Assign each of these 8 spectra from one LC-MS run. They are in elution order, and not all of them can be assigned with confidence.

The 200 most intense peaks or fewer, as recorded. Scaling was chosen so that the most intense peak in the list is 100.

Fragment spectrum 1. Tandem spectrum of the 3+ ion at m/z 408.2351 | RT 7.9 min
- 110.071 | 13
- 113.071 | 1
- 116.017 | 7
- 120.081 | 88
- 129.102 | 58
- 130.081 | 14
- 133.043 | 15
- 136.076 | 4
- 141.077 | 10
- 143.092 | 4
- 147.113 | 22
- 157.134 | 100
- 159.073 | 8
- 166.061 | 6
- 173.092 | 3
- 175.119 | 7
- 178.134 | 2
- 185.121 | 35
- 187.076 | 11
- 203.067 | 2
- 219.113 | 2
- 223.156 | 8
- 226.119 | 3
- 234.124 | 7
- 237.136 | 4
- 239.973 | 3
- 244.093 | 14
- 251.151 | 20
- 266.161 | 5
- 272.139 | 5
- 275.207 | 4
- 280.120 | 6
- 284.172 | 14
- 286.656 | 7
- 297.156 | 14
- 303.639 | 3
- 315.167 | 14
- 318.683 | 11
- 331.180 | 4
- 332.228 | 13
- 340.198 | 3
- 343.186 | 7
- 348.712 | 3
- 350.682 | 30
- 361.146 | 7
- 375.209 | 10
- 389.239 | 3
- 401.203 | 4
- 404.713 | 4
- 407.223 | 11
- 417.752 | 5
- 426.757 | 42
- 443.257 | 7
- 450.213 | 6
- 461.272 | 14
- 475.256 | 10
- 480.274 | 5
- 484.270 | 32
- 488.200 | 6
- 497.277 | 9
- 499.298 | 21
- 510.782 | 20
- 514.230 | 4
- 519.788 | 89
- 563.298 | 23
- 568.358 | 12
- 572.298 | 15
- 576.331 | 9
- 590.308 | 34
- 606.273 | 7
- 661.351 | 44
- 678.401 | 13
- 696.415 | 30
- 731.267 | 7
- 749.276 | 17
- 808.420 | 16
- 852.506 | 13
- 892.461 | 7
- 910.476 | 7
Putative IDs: {"ALADGVQK[Carbamidomethyl]VHK": 0.75, "anything else": 0.25}
Fragment ions: 147.113 [y1], 284.172 [y2], 568.358 [y4], 696.415 [y5], 348.712 [y5++], 852.506 [y7], 426.757 [y7++], 484.270 [y8++], 519.788 [y9++], 576.331 [y10++], 129.102 [y1-H2O], 266.161 [y2-H2O], 340.198 [y5-NH3++], 510.782 [y9-H2O++], 157.134 [a2], 244.093 [int ADG], 110.071 [imm. H]

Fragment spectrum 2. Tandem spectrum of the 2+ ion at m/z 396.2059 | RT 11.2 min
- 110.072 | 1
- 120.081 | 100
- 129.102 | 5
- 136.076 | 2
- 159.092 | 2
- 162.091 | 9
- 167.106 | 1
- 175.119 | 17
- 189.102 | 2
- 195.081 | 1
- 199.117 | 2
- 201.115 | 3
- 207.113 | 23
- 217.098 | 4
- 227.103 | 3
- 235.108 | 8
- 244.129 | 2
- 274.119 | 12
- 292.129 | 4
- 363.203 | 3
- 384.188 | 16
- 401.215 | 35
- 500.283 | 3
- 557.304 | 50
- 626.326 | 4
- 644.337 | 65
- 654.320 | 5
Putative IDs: no confident match

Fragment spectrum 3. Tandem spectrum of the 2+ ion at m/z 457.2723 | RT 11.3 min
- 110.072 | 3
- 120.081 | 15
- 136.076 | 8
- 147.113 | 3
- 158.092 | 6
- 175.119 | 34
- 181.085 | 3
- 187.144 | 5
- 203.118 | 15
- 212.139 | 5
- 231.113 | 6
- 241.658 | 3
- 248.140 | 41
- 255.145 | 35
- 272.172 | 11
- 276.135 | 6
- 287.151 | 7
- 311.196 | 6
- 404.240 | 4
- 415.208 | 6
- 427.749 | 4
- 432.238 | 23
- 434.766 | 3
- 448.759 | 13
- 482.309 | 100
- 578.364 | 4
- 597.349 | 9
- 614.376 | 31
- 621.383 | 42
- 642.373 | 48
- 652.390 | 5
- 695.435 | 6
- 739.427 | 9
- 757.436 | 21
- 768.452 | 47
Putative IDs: {"[Carbamidomethyl]-AFRPLPR": 0.55, "anything else": 0.45}
Fragment ions: 175.119 [y1], 272.172 [y2], 482.309 [y4], 241.658 [y4++], 276.135 [b2], 432.238 [b3], 642.373 [b5], 739.427 [b6], 158.092 [y1-NH3], 255.145 [y2-NH3], 621.383 [y5-NH3], 311.196 [y5-NH3++], 768.452 [y6-NH3], 415.208 [b3-NH3], 248.140 [a2], 404.240 [a3], 614.376 [a5], 448.759 [precursor-NH3++], 120.081 [imm. F]

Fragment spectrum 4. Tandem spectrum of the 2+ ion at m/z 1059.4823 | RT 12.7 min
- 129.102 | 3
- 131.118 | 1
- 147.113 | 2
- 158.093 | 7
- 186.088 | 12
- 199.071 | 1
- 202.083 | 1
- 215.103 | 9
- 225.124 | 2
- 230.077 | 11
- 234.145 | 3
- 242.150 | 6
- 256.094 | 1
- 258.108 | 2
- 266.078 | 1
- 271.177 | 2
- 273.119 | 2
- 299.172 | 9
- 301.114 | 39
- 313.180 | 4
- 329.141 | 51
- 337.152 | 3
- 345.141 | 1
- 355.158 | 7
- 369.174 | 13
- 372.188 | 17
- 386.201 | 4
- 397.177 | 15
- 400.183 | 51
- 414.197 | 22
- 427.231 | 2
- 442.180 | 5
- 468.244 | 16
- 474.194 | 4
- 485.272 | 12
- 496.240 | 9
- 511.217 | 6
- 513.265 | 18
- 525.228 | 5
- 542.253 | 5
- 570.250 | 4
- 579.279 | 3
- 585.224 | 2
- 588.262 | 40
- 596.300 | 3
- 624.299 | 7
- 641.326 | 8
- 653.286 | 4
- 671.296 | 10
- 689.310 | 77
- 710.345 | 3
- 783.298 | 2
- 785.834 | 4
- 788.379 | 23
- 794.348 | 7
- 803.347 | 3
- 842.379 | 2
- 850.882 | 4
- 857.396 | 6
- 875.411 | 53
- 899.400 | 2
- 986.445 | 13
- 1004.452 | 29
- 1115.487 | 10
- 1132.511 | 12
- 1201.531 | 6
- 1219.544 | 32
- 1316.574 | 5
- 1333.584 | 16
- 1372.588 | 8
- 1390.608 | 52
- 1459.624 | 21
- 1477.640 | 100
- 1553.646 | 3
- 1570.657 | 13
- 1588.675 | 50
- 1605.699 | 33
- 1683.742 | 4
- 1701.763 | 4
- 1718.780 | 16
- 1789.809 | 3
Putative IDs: {"VDNALQSGNSQESVTEQD[Dehydrated]SK": 0.50, "VDNALQSGNSQESVTE[Dehydrated]QDSK": 0.40, "anything else": 0.10}
The doubt is over which residue is modified.
Fragment ions (best match): 147.113 [y1], 234.145 [y2], 588.262 [y5], 689.310 [y6], 788.379 [y7], 875.411 [y8], 1004.452 [y9], 1132.511 [y10], 1219.544 [y11], 1333.584 [y12], 1390.608 [y13], 1477.640 [y14], 1605.699 [y15], 803.347 [y15++], 1718.780 [y16], 1789.809 [y17], 215.103 [b2], 400.183 [b4], 513.265 [b5], 641.326 [b6], 986.445 [b10], 129.102 [y1-H2O], 570.250 [y5-H2O], 671.296 [y6-H2O], 857.396 [y8-H2O], 1115.487 [y10-NH3], 1201.531 [y11-H2O], 1372.588 [y13-H2O], 1459.624 [y14-H2O], 1588.675 [y15-NH3], 794.348 [y15-H2O++], 1701.763 [y16-NH3], 850.882 [y16-H2O++], 496.240 [b5-NH3], 624.299 [b6-NH3], 710.345 [b7-H2O], 372.188 [a4], 485.272 [a5], 158.093 [int NA-CO], 186.088 [int NA], 202.083 [int NS], 230.077 [int DN], 242.150 [int LQ], 258.108 [int QE], 273.119 [int QSG], 299.172 [int NAL], 301.114 [int DNA], 345.141 [int SQE], 386.201 [int LQSG], 414.197 [int DNAL], 427.231 [int NALQ]

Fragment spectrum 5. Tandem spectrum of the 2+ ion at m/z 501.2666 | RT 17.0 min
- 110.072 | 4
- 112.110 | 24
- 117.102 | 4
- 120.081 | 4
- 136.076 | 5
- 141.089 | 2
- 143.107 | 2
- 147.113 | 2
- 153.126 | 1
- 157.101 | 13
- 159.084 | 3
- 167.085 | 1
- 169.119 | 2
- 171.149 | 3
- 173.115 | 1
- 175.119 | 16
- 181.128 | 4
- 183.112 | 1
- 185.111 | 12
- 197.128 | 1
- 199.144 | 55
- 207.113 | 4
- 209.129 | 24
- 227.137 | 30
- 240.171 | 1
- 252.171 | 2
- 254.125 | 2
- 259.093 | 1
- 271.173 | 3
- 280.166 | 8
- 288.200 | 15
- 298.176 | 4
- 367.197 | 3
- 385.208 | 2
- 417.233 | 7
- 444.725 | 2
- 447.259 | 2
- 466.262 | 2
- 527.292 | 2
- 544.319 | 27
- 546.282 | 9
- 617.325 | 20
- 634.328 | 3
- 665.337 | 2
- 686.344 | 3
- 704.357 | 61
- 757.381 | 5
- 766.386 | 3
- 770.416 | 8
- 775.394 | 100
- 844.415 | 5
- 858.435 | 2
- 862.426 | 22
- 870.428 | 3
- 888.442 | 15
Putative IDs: {"[Delta:H(2)C(2)]-ISASAEELR": 0.40, "anything else": 0.60}
Fragment ions: 175.119 [y1], 288.200 [y2], 617.325 [y5], 704.357 [y6], 775.394 [y7], 862.426 [y8], 227.137 [b2], 298.176 [b3], 385.208 [b4], 271.173 [y2-NH3], 686.344 [y6-H2O], 757.381 [y7-H2O], 844.415 [y8-H2O], 209.129 [b2-H2O], 280.166 [b3-H2O], 367.197 [b4-H2O], 112.110 [a1], 199.144 [a2], 259.093 [int EE]

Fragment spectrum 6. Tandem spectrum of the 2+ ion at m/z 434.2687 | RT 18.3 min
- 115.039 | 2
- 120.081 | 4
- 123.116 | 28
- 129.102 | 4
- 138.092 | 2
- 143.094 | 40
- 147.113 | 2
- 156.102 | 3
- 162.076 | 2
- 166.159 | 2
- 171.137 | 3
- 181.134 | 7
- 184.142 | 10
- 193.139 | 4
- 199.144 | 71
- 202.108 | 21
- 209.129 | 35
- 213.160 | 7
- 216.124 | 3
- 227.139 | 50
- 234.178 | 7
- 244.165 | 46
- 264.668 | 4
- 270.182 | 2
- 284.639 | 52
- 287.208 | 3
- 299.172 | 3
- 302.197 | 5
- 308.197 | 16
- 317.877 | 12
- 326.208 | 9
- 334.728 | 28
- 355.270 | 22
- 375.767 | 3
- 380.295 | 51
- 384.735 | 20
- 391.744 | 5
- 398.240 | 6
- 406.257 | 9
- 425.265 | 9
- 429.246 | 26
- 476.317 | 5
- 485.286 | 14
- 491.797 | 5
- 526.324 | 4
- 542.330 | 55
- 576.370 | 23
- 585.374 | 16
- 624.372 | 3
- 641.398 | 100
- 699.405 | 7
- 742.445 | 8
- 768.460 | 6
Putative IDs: {"[Delta:H(2)C(2)]-VTVLGQPK": 0.75, "anything else": 0.25}
Fragment ions: 147.113 [y1], 244.165 [y2], 429.246 [y4], 542.330 [y5], 641.398 [y6], 742.445 [y7], 227.139 [b2], 326.208 [b3], 624.372 [b6], 129.102 [y1-H2O], 209.129 [b2-H2O], 308.197 [b3-H2O], 199.144 [a2], 425.265 [precursor-H2O++], 213.160 [int VL], 270.182 [int VLG], 299.172 [int LGQ], 398.240 [int VLGQ]

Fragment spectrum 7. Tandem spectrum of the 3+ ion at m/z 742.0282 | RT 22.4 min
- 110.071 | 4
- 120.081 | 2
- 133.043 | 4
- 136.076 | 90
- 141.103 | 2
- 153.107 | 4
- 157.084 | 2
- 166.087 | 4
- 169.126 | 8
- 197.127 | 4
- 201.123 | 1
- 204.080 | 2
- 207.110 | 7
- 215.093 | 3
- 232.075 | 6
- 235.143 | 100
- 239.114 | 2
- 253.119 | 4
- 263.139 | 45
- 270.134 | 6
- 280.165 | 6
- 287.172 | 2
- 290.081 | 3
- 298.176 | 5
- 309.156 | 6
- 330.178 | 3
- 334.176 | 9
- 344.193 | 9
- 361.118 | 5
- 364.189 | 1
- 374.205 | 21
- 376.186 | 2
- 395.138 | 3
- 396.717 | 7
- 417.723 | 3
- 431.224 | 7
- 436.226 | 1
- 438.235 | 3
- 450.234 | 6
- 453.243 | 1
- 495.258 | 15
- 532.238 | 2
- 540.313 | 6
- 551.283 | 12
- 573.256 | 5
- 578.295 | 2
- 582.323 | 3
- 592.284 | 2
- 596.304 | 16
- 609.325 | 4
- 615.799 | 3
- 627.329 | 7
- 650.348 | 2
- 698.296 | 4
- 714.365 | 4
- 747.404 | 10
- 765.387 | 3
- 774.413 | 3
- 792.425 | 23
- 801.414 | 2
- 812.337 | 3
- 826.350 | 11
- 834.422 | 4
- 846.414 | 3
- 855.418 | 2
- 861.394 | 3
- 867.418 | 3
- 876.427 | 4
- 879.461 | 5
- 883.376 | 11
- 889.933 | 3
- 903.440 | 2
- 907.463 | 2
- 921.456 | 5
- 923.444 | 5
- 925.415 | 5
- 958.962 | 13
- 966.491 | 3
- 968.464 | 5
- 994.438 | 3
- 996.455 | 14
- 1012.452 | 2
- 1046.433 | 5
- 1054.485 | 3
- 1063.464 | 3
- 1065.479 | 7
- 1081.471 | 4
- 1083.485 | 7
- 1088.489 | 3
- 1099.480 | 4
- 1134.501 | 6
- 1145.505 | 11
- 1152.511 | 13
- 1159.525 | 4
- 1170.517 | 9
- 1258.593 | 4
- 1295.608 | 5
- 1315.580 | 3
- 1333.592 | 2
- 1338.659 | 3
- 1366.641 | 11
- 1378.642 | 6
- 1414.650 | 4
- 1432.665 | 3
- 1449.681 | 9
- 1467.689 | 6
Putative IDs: {"VYAC[Carbamidomethyl]EVTHQGLSSPVTKSFN": 0.99}
Bond coverage: 10 of 19
Fragment ions: 495.258 [y4], 596.304 [y5], 792.425 [y7], 396.717 [y7++], 879.461 [y8], 966.491 [y9], 801.414 [y15++], 263.139 [b2], 334.176 [b3], 1088.489 [b9], 1145.505 [b10], 573.256 [b10++], 1258.593 [b11], 1432.665 [b13], 578.295 [y5-H2O], 774.413 [y7-H2O], 431.224 [y8-H2O++], 1054.485 [y19-NH3++], 1414.650 [b13-H2O], 235.143 [a2], 197.127 [int PV], 201.123 [int VT], 204.080 [int AC[Carbamidomethyl]-CO], 232.075 [int AC[Carbamidomethyl]], 239.114 [int TH], 280.165 [int PVT-H2O], 290.081 [int C[Carbamidomethyl]E], 298.176 [int PVT], 361.118 [int AC[Carbamidomethyl]E], 395.138 [int YAC[Carbamidomethyl]], 110.071 [imm. H], 120.081 [imm. F], 133.043 [imm. C(cam)], 136.076 [imm. Y]

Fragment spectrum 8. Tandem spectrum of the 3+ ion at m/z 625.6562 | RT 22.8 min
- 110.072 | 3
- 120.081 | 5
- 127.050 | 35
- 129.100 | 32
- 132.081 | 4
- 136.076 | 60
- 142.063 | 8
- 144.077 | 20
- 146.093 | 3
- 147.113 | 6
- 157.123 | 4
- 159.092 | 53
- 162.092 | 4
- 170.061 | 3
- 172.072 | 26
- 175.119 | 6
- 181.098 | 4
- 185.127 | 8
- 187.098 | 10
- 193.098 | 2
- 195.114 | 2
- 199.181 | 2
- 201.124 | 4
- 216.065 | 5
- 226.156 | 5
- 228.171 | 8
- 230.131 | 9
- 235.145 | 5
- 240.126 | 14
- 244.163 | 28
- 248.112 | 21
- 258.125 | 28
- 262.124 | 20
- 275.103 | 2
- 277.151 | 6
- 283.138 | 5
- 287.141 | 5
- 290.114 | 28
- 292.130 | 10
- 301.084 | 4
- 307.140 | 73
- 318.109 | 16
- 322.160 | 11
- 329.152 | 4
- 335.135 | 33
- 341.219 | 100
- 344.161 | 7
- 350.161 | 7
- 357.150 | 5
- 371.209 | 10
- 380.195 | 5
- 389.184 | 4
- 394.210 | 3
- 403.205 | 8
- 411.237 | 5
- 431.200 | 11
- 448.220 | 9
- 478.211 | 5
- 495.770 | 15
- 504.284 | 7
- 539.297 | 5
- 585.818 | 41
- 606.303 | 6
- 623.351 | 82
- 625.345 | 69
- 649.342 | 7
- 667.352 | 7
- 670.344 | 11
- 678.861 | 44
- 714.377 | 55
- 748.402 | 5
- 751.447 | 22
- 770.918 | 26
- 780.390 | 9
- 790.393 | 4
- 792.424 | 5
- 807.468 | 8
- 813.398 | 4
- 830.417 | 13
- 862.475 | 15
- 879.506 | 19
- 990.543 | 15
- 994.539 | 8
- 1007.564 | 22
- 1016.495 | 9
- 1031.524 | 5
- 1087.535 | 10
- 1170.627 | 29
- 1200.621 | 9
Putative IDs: {"[Carbamidomethyl]-NYLAWYQQKPGQPPK": 0.80, "anything else": 0.20}
Fragment ions: 147.113 [y1], 244.163 [y2], 341.219 [y3], 235.145 [y4++], 623.351 [y6], 751.447 [y7], 879.506 [y8], 1007.564 [y9], 504.284 [y9++], 1170.627 [y10], 585.818 [y10++], 678.861 [y11++], 714.377 [y12++], 770.918 [y13++], 172.072 [b1], 335.135 [b2], 448.220 [b3], 226.156 [y2-H2O], 862.475 [y8-NH3], 990.543 [y9-NH3], 495.770 [y9-NH3++], 670.344 [y11-NH3++], 318.109 [b2-NH3], 144.077 [a1], 307.140 [a2], 185.127 [int LA], 195.114 [int PP], 230.131 [int AW-CO], 258.125 [int AW], 283.138 [int PGQ], 292.130 [int YQ], 371.209 [int LAW], 380.195 [int PGQP], 411.237 [int QKPG], 478.211 [int WYQ], 136.076 [imm. Y], 159.092 [imm. W]

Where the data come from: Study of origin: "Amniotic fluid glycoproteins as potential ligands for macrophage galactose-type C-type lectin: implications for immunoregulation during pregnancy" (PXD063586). Source organism: Homo sapiens. Recorded for this sample: material: amniotic fluid. The proteins were cleaved with trypsin. The experiment used Orbitrap Exploris 480 as its mass spectrometer.